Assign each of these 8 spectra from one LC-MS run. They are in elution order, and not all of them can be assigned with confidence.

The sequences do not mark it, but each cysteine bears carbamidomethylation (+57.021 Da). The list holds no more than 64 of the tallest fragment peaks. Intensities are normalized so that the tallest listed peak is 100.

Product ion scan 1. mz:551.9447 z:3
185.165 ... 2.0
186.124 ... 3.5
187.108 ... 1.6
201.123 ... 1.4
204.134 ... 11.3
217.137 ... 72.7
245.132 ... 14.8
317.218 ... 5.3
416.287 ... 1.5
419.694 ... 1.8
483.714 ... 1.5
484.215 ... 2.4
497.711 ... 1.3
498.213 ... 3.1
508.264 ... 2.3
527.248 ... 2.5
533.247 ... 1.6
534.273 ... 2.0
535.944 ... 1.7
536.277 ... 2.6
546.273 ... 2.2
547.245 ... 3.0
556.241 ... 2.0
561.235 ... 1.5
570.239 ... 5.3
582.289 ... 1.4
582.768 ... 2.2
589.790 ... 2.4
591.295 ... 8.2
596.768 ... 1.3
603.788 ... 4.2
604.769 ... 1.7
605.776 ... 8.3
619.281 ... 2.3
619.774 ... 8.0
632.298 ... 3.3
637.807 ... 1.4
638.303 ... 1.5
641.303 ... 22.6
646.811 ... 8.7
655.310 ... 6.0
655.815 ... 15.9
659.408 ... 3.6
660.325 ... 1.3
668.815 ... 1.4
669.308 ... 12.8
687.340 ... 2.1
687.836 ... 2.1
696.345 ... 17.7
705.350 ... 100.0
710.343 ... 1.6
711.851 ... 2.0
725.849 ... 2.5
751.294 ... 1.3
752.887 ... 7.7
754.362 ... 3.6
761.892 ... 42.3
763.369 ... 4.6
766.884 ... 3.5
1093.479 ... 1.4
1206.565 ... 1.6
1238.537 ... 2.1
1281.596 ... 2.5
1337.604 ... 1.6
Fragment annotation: 204.134 [y2], 317.218 [y3], 416.287 [y4], 659.408 [y7], 534.273 [y11++], 591.295 [y12++], 655.815 [y13++], 705.350 [y14++], 761.892 [y15++], 508.264 [y15+++], 245.132 [b2], 1238.537 [b12], 1337.604 [b13], 186.124 [y2-H2O], 187.108 [y2-NH3], 582.289 [y12-H2O++], 646.811 [y13-H2O++], 696.345 [y14-H2O++], 752.887 [y15-H2O++], 217.137 [a2], 546.273 [prec-NH3+++]
Candidate: MIVENAGLEGSVVIGK with a calcium ion in place of two protons (+37.947 Da); the site is not settled
Chance of being right: 90%
Not ruled out: -

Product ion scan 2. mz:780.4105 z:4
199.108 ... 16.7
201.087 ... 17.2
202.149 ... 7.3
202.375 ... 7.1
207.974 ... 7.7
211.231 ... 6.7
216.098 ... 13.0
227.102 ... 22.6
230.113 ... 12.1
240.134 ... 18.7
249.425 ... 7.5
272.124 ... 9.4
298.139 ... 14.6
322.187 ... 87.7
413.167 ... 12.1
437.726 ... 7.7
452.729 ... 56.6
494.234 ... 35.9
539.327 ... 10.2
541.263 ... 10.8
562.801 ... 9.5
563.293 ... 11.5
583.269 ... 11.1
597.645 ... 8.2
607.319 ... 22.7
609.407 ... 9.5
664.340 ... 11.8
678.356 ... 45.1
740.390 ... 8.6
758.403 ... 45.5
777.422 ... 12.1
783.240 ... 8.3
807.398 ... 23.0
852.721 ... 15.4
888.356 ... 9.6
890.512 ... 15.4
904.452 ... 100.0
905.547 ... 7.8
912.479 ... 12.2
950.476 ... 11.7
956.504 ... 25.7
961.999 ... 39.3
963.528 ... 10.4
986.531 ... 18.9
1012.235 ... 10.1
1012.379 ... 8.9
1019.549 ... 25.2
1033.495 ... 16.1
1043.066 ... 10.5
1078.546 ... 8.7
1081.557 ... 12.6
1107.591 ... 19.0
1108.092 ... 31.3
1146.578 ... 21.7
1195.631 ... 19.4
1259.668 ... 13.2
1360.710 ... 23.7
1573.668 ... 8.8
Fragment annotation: 322.187 [y2], 494.234 [y4], 607.319 [y5], 678.356 [y6], 807.398 [y7], 904.452 [y8], 452.729 [y8++], 1033.495 [y9], 1146.578 [y10], 1259.668 [y11], 1360.710 [y12], 961.999 [y18++], 1081.557 [y21++], 230.113 [b3], 758.403 [b8], 956.504 [b10], 562.801 [b12++], 1195.631 [b13], 986.531 [b21++], 1043.066 [b22++], 1107.591 [b23++], 541.263 [b6-H2O], 740.390 [b8-H2O], 199.108 [internal PT], 201.087 [internal AE], 227.102 [internal EP], 240.134 [internal PAA], 272.124 [internal AAE], 298.139 [internal PEA], 563.293 [internal PATGHV], 583.269 [internal PEALGD], 1108.092 [b23++ isotope]
Candidate: SAAESLKAPTPAAPATGHVTILEPEALGDFR with an M+1 precursor
Chance of being right: 99%
Not ruled out: -
Theoretical neutral mass: 3116.6142 Da
Bond coverage: 15 of 30

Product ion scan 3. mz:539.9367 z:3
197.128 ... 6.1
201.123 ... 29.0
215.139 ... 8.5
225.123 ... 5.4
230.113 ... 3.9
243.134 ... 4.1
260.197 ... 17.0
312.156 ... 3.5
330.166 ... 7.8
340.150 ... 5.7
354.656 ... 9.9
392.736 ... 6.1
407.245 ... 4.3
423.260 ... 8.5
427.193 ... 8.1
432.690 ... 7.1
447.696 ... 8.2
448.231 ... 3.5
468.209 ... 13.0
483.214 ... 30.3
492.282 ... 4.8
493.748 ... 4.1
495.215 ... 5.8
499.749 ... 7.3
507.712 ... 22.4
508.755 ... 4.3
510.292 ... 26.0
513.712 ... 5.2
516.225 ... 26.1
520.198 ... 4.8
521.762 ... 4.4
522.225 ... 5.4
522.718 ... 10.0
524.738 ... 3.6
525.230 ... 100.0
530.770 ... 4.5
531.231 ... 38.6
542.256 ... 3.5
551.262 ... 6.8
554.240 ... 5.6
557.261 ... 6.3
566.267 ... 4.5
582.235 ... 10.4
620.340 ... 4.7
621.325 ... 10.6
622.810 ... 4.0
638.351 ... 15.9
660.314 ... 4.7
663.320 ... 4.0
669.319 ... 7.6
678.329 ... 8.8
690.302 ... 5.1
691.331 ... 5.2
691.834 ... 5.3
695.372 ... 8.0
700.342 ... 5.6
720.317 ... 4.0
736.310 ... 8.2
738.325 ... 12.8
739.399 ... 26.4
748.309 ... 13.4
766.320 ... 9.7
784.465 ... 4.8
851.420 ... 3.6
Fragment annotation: 260.197 [y2], 423.260 [y3], 510.292 [y4], 638.351 [y5], 739.399 [y6], 201.123 [b2], 330.166 [b3], 582.235 [b5], 766.320 [b7], 492.282 [y4-H2O], 620.340 [y5-H2O], 621.325 [y5-NH3], 700.342 [y12-H2O++], 312.156 [b3-H2O], 748.309 [b7-H2O], 554.240 [a5], 738.325 [a7]
Candidate: SIELDPSLTQSYIK with an aluminium ion in place of three protons (+23.958 Da); the site is not settled
Chance of being right: 90%
Not ruled out: -

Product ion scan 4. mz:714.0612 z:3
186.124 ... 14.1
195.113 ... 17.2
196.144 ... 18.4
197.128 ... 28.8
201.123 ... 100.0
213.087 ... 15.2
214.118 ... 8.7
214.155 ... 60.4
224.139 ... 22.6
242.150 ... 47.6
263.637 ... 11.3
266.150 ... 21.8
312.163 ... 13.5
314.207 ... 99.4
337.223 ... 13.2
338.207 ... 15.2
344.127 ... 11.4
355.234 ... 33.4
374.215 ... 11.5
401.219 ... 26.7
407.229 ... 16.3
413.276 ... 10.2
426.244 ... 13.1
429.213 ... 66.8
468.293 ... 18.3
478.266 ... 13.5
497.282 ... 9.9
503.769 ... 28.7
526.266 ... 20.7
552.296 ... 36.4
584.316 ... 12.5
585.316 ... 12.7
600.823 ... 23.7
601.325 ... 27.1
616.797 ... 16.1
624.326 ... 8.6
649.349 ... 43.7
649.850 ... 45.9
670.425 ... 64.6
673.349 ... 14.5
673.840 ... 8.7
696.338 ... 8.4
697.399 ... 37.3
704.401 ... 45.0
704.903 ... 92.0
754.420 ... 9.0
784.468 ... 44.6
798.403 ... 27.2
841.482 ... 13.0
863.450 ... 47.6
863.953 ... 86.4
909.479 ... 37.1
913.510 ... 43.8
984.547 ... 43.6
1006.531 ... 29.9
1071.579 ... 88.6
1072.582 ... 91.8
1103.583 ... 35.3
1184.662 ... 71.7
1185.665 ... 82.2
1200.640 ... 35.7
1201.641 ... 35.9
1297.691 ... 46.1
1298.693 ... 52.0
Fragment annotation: 186.124 [y3++], 468.293 [y4], 697.399 [y7], 909.479 [y9], 1006.531 [y10], 503.769 [y10++], 1103.583 [y11], 552.296 [y11++], 1200.640 [y12], 600.823 [y12++], 1297.691 [y13], 649.349 [y13++], 863.450 [y17++], 201.123 [b2], 314.207 [b3], 413.276 [b4], 841.482 [b8], 266.150 [internal PPA], 429.213 [internal PPAY], 526.266 [internal PPAYP], 601.325 [y12++ isotope], 649.850 [y13++ isotope], 863.953 [y17++ isotope], 1201.641 [y12 isotope], 1298.693 [y13 isotope]
Candidate: SILVPPAYPPPPPDGTAPPVR with an M+2 precursor
Chance of being right: 99%
Not ruled out: -
Theoretical neutral mass: 2137.1572 Da
Bond coverage: 11 of 20

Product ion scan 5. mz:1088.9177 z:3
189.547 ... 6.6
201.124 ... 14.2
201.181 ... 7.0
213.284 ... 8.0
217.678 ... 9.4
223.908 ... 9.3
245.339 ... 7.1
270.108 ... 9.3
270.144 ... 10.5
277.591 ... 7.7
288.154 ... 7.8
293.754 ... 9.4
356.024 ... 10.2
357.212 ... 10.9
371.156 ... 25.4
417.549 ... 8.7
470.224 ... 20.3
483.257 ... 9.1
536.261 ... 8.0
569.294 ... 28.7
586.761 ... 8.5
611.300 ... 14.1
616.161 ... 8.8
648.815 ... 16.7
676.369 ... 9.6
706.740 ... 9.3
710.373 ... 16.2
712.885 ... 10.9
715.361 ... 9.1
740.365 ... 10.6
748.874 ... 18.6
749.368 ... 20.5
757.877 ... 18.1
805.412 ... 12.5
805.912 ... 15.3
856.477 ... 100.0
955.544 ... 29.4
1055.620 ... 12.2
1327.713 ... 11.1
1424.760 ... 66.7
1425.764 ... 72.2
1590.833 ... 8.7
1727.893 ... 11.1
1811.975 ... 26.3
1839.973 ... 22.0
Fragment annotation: 856.477 [y8], 955.544 [y9], 1327.713 [y13], 1424.760 [y14], 712.885 [y14++], 201.124 [b2], 288.154 [b3], 757.877 [b15++], 1839.973 [b18], 357.212 [y3-H2O], 270.144 [b3-H2O], 740.365 [b8-H2O], 748.874 [b15-H2O++], 749.368 [b15-NH3++], 805.412 [b16-H2O++], 805.912 [b16-NH3++], 1811.975 [a18], 270.108 [internal PGD], 371.156 [internal PSGE], 470.224 [internal PSGEV], 483.257 [internal PTANV], 569.294 [internal PSGEVV], 611.300 [internal PGDLVE], 1425.764 [y14 isotope]
Candidate: SLSSPTANVVRDGETIVIPSGEVVPGDLVEVK with an M+1 precursor
Chance of being right: 60%
Not ruled out: -

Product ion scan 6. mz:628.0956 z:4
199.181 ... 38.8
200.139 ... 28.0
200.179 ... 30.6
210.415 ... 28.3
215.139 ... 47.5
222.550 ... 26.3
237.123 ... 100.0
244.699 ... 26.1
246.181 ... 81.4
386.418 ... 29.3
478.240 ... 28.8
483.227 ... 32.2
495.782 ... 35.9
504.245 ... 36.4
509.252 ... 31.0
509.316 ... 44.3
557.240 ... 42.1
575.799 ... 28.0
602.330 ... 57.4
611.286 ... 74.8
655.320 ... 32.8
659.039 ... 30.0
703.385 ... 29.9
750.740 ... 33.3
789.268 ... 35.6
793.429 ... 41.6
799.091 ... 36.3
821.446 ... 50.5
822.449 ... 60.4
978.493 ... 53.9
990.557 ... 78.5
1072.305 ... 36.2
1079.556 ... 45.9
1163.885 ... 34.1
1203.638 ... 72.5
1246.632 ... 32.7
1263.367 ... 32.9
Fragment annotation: 246.181 [y2], 978.493 [y8], 1203.638 [y10], 602.330 [y10++], 821.446 [y14++], 799.091 [y20+++], 655.320 [b5], 1079.556 [b9], 215.139 [a2]
Candidate: IEQFHIVPDLLPKFEPIMDVK with an M+1 precursor
Chance of being right: 90%
Not ruled out: -
Theoretical neutral mass: 2507.3498 Da
Bond coverage: 7 of 20

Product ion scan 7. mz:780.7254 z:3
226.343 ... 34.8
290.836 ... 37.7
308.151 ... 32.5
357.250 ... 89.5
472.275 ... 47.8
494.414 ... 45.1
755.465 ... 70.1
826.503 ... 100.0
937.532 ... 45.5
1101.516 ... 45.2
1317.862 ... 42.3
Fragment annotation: 357.250 [y3], 472.275 [y4], 755.465 [y7], 826.503 [y8], 937.532 [y9-NH3]
Candidate: GFNSATGEYVDMIQAGILDPLK with an M+1 precursor
Chance of being right: 60%
Not ruled out: -

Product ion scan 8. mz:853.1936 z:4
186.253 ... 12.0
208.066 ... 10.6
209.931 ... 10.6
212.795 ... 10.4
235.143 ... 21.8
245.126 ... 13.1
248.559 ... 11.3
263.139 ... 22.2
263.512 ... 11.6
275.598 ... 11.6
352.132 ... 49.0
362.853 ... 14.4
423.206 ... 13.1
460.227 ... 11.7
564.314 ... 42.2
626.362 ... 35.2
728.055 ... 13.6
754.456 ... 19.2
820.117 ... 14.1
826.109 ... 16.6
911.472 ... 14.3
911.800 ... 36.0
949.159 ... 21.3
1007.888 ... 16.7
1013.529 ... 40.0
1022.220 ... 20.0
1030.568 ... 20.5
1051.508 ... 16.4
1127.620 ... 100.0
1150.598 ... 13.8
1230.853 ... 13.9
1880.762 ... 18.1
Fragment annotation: 626.362 [y6], 754.456 [y7], 1030.568 [y9], 1127.620 [y10], 564.314 [y10++], 911.472 [y22+++], 949.159 [y23+++], 352.132 [b3], 235.143 [internal YV-CO], 245.126 [internal PF], 263.139 [internal YV], 911.800 [y22+++ isotope]
Candidate: GMYVLLEQFFRPPYTIYYPFEKGPISPR with an M+1 precursor
Chance of being right: 90%
Not ruled out: -
Theoretical neutral mass: 3407.7417 Da
Bond coverage: 7 of 27

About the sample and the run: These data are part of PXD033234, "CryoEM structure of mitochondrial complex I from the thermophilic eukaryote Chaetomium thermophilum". The sample material stems from Thermochaetoides thermophila. Mitochondrial complex I was purified from the thermophilic fungus Chaetomium thermophilum for a cryo-EM structure study. A single proteomic run checks the protein composition of the purified complex. Sample details: material: purified mitochondrial complex I. The peptides result from digestion with trypsin. The mass spectrometer used was Orbitrap Fusion Lumos, with HCD as the fragmentation method.